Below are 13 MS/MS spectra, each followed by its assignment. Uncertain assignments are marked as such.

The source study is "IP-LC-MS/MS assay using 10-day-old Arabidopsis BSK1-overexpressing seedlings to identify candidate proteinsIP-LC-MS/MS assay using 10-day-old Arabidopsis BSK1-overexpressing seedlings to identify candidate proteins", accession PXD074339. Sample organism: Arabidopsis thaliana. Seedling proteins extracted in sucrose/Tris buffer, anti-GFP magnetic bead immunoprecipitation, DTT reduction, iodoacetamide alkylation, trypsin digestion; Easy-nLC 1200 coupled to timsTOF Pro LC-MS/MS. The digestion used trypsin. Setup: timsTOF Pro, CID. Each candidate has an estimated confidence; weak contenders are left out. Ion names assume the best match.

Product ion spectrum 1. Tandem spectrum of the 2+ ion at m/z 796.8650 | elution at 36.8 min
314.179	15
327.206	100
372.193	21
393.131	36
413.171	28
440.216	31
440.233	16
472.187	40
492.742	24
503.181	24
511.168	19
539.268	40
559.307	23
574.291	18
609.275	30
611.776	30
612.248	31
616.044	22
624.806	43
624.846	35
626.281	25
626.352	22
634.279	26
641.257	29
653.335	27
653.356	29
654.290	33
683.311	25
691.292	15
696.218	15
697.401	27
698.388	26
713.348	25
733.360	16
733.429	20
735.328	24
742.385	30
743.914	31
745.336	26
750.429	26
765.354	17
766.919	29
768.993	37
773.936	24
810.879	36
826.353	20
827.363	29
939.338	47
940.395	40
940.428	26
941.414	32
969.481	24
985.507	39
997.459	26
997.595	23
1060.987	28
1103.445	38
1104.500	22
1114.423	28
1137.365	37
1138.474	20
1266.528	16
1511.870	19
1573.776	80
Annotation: 626.281: y_5; 826.353: y_7 +EA; 940.395: y_8 +N; 1103.445: y_9 +Y; 1266.528: y_10 +Y; 683.311: y_11 2+ +V; 327.206: b_3 +INV; 653.335: b_5 +YY
Top hit: INVYYNEASC(cam)GRF, 99%
Formula: C70H101N19O22S
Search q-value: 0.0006
Observed mass: 1591.715 Da
Specificity: one end was not made by the enzyme

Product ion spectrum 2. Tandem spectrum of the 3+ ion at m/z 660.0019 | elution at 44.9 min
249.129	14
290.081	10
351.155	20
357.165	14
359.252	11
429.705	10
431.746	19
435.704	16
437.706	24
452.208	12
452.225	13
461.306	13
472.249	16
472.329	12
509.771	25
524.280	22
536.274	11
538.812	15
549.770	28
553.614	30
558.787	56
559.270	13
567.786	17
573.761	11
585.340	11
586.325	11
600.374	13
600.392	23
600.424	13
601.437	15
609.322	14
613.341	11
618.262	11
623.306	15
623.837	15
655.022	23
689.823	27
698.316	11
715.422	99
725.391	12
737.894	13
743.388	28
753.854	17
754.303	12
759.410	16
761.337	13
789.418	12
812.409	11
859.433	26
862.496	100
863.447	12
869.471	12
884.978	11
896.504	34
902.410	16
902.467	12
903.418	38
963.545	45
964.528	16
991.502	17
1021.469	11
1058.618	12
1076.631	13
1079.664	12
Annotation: 472.329: y_4; 600.392: y_5 +Q; 715.422: y_6 +D; 862.496: y_7 +F; 431.746: y_7 2+; 963.545: y_8 +T; 1076.631: y_9 +L; 538.812: y_9 2+; 613.341: b_6; 902.410: b_8 +EC(cam); 558.787: b_10 2+ +LT; 689.823: b_12 2+ +FD; 753.854: b_13 2+ +Q; 902.467: b_16 2+ +LAL; 1058.618: y_9-H2O; 859.433: y_15-H2O 2+; 549.770: b_10-H2O 2+; 623.306: b_11-H2O 2+; 585.340: a_6
Top hit: IEK(cam)AGGEC(cam)LTFDQLALR, 20%; (cam)-IEKAGGEC(cam)LTFDQLALR, 10%; IE(cam)KAGGEC(cam)LTFDQLALR, 5%; other, 65%
Observed mass: 1976.984 Da

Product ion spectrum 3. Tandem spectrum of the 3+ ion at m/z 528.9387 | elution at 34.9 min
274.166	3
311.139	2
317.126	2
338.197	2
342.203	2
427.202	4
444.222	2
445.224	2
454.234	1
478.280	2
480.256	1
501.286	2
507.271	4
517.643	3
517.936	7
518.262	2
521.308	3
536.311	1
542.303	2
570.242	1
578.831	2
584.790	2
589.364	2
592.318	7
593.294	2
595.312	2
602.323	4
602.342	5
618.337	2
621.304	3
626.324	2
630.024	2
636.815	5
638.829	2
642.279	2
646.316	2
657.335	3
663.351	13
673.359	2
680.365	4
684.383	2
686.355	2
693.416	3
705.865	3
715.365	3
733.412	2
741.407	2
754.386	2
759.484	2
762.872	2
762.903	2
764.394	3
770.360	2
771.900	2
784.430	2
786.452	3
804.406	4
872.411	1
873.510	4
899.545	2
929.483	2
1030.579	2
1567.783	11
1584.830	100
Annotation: 478.280: y_3 +FRR; 680.365: y_5 +AM; 593.294: y_9 2+; 636.815: y_10 2+ +S; 686.355: y_11 2+ +V; 657.335: b_5; 804.406: b_6 +F; 705.865: b_11 2+; 663.351: y_5-NH3; 764.394: y_6-NH3; 584.790: y_9-NH3 2+; 444.222: b_7-H2O 2+
Top hit: (cam)-RVSEQFTAMFRR, 80%; other, 20%
Observed mass: 1583.794 Da

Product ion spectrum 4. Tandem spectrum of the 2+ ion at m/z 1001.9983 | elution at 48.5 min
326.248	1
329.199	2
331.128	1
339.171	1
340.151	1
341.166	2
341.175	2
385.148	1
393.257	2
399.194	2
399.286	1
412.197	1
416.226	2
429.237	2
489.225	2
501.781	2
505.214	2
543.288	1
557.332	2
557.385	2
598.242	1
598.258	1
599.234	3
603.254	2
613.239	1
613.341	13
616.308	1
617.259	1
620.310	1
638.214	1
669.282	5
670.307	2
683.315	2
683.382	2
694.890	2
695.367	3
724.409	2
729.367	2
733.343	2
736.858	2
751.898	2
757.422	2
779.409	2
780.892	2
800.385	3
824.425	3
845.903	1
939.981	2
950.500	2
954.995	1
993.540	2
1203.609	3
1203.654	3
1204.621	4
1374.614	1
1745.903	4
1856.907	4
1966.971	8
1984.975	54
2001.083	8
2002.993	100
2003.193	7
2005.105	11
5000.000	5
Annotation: 393.257: y_3 +VFK; 613.341: y_5 +GY; 1203.609: y_10; 751.898: y_13 2+ +DAL; 1745.903: y_16 +VSG; 800.385: b_8; 1856.907: b_17; 724.409: y_6-NH3; 339.171: b_3-H2O; 340.151: b_3-NH3; 598.242: b_6-H2O; 599.234: b_6-NH3; 669.282: b_7-H2O; 2002.993: precursor; 1204.621: y_10 isotope
Top hit: QEVSGDALGEEFKGYVFK, 90%
Formula: C91H135N21O30
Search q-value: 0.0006
Observed mass: 2001.982 Da
Specificity: one end was not made by the enzyme

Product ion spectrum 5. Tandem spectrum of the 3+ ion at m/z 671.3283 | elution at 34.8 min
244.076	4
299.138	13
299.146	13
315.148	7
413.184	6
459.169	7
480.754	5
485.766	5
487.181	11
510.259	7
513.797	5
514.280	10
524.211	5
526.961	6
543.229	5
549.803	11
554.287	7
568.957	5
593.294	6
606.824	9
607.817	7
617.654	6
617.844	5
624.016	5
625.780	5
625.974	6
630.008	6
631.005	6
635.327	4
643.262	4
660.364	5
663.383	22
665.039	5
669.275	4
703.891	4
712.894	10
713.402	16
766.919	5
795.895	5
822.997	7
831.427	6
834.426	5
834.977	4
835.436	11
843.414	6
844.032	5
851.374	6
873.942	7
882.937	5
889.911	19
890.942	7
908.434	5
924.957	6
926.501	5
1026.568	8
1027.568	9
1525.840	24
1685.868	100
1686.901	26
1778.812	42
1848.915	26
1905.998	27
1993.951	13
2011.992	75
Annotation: 1026.568: y_8; 606.824: y_10 2+ +DA; 712.894: y_12 2+ +VI; 1525.840: y_13 +T; 1685.868: y_14 +C(cam); 843.414: y_14 2+; 1848.915: y_15 +Y; 924.957: y_15 2+; 703.891: y_12-H2O 2+; 834.426: y_14-H2O 2+; 669.275: b_5-H2O; 299.138: a_2; 459.169: a_3; 2011.992: precursor; 713.402: y_12 2+ isotope; 1027.568: y_8 isotope
Top hit: YYC(cam)TVIDAPGH(cam)RDFIK, 20%; YYC(cam)TVIDAPGHRD(cam)FIK, 5%; other, 75%
Observed mass: 2010.963 Da

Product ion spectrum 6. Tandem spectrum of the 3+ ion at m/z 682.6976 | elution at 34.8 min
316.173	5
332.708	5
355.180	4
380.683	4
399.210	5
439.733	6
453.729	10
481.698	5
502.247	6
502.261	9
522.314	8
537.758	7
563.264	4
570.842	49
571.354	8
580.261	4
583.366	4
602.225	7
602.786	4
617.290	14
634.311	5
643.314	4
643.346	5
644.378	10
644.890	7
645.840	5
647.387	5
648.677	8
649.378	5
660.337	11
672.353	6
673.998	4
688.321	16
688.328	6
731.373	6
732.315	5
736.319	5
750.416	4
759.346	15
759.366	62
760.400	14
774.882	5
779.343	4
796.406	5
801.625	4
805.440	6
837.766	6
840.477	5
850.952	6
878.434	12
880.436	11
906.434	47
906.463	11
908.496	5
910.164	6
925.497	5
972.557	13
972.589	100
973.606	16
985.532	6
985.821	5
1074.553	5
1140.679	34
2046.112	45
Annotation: 972.589: y_8; 522.314: y_9 2+ +A; 1140.679: y_10 +P; 570.842: y_10 2+; 644.378: y_11 2+ +F; 617.290: b_5; 688.321: b_6 +A; 759.366: b_7 +A; 906.434: b_8 +F; 502.247: b_9 2+ +P; 750.416: y_14-NH3 2+; 731.373: a_7; 878.434: a_8; 2046.112: precursor
Top hit: C(cam)RVNSAAFPAPIEK(cam)TISK, 25%; C(cam)RVNSAAFPAPIE(cam)KTISK, 10%; other, 65%
Observed mass: 2045.071 Da

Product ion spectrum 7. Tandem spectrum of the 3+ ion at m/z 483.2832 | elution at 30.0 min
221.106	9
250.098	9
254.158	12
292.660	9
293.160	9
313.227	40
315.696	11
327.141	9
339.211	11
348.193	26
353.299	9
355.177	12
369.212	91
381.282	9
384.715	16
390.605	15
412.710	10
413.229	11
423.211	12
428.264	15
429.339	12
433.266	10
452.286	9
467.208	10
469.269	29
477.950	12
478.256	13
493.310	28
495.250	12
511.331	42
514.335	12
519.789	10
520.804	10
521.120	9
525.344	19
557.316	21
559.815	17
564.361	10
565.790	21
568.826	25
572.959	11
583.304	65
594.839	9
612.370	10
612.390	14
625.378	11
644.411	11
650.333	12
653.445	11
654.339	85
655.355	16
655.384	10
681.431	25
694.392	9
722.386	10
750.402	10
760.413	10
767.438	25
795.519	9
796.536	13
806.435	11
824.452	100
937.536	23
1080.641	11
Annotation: 583.304: y_4; 654.339: y_5 +A; 767.438: y_6 +I; 824.452: y_7 +G; 937.536: y_8 +I; 469.269: y_8 2+; 519.789: y_9 2+ +T; 313.227: b_3 +KLA; 511.331: b_5 +PT; 681.431: b_7 +IG; 467.208: y_3-NH3; 750.402: y_6-NH3; 806.435: y_7-H2O; 559.815: y_10-NH3 2+; 594.839: y_11-H2O 2+; 493.310: b_5-H2O; 653.445: a_7
Top hit: KLAPTIGIAVDH(cam)R, 55%; KLAPTIGIAVD(cam)HR, 20%; other, 25%
Observed mass: 1446.828 Da

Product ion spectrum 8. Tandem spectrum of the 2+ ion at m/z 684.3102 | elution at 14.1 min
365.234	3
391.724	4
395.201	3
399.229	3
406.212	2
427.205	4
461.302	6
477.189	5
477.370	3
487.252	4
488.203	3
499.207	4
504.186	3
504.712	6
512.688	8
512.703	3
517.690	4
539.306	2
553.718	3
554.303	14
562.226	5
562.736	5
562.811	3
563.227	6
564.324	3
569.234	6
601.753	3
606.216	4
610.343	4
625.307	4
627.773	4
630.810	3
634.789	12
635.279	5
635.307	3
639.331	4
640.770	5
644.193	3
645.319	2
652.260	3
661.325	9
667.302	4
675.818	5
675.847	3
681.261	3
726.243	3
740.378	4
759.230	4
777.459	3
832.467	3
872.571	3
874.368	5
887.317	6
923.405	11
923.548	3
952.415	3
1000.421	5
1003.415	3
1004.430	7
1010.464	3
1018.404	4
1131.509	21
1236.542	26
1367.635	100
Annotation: 554.303: y_5; 874.368: y_7 +C(cam)C(cam); 1003.415: y_8 +E; 1131.509: y_9 +K; 634.789: y_10 2+ +H; 365.234: b_3 +VHK; 504.712: b_8 2+; 562.226: b_9 2+ +D; 1236.542: b_10 +L; 399.229: y_4-H2O; 553.718: b_9-NH3 2+; 675.818: precursor-NH3 2+; 1367.635: precursor
Top hit: VHKEC(cam)C(cam)HGDLL, 99%
Formula: C56H90N18O18S2
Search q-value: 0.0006
Organism: Bos taurus
Observed mass: 1366.606 Da
Specificity: one end was not made by the enzyme

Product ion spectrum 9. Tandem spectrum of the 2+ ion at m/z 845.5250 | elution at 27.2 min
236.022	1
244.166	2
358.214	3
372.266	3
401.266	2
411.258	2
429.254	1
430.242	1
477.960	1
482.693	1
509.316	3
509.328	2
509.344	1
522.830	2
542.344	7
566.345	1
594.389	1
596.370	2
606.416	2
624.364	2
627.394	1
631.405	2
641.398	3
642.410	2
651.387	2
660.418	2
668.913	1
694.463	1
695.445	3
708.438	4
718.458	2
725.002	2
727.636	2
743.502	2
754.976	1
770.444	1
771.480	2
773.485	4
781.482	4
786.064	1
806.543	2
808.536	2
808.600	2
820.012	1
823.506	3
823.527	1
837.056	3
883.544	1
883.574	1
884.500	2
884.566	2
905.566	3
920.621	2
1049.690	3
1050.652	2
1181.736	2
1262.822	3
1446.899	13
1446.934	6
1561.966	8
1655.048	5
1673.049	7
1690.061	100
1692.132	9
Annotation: 244.166: y_2 +PK; 372.266: y_3 +K; 509.316: y_4 +H; 920.621: y_7 +LLK(cam); 631.405: y_10 2+ +LVE; 1561.966: y_13 +QTA; 781.482: y_13 2+; 358.214: b_3 +KQT; 429.254: b_4 +A; 542.344: b_5 +L; 641.398: b_6 +V; 770.444: b_7 +E; 883.544: b_8 +L; 1181.736: b_10 +LK(cam); 1446.899: b_12 +HK; 566.345: y_9-NH3 2+; 708.438: y_12-H2O 2+; 624.364: b_6-NH3; 651.387: b_11-NH3 2+; 1690.061: precursor
Top hit: KQTALVELLK(cam)HKPK, 65%; KQTALVELLKH(cam)KPK, 5%; other, 30%
Observed mass: 1689.035 Da

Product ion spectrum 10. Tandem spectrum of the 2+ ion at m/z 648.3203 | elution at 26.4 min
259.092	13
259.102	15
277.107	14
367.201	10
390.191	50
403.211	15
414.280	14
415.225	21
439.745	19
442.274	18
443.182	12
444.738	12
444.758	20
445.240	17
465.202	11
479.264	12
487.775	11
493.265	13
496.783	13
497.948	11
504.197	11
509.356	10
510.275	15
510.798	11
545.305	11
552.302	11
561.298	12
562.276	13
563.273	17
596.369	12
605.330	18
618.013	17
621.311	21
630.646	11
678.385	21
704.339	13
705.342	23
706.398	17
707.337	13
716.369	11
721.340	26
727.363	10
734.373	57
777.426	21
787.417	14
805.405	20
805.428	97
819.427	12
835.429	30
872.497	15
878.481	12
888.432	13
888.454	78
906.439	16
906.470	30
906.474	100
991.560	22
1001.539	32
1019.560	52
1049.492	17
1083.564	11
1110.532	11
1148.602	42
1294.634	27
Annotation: 277.107: y_2 +EE; 390.191: y_3 +L; 562.276: y_5 +AT; 442.274: b_4; 605.330: b_5 +Y; 734.373: b_6 +E; 805.405: b_7 +A; 403.211: b_7 2+; 906.470: b_8 +T; 1019.560: b_9 +L; 510.275: b_9 2+; 1148.602: b_10 +E; 259.092: y_2-H2O; 716.369: b_6-H2O; 787.417: b_7-H2O; 888.454: b_8-H2O; 444.738: b_8-H2O 2+; 1001.539: b_9-H2O; 777.426: a_7; 991.560: a_9; 415.225: int. EATL; 465.202: int. YEAT
Top hit: LAKEYEATLEE, 99%
Formula: C57H90N12O22
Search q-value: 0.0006
Organism: Bos taurus
Observed mass: 1294.626 Da
Specificity: one end was not made by the enzyme

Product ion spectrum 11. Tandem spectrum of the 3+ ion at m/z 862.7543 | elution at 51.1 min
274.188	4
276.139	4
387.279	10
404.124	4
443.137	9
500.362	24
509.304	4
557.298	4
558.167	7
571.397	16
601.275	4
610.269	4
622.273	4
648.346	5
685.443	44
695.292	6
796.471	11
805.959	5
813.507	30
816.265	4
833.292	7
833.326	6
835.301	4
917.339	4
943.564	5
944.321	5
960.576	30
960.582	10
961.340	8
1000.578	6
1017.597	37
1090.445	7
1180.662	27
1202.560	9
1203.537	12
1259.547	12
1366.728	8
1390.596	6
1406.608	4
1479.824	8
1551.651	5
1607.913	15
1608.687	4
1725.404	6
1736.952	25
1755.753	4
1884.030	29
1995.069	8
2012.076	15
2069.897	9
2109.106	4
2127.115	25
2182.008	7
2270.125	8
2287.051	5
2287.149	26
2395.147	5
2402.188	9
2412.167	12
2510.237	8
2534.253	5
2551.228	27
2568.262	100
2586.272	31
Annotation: -
Top hit: none found
Observed mass: 2585.241 Da

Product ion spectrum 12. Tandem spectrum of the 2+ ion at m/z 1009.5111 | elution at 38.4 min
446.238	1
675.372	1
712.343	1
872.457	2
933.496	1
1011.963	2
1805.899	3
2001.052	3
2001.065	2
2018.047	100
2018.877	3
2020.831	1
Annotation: 446.238: y_4; 1805.899: y_16; 872.457: b_7
Top hit: LVSWEKENVSSEALEAAR, 60%; other, 40%
Observed mass: 2017.008 Da

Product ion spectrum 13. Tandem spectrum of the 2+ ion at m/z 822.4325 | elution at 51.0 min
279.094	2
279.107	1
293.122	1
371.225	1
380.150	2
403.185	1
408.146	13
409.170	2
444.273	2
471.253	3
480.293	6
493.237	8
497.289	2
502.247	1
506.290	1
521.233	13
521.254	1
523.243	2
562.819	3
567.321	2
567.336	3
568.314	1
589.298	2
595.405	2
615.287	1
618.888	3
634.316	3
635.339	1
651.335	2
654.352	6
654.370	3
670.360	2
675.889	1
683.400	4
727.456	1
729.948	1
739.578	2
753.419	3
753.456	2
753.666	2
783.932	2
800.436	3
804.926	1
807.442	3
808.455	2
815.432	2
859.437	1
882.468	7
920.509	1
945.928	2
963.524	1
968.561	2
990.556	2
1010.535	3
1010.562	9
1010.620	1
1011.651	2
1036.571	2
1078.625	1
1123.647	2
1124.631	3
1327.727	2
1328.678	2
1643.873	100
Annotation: -
Top hit: no peptide assigned
Observed mass: 1642.850 Da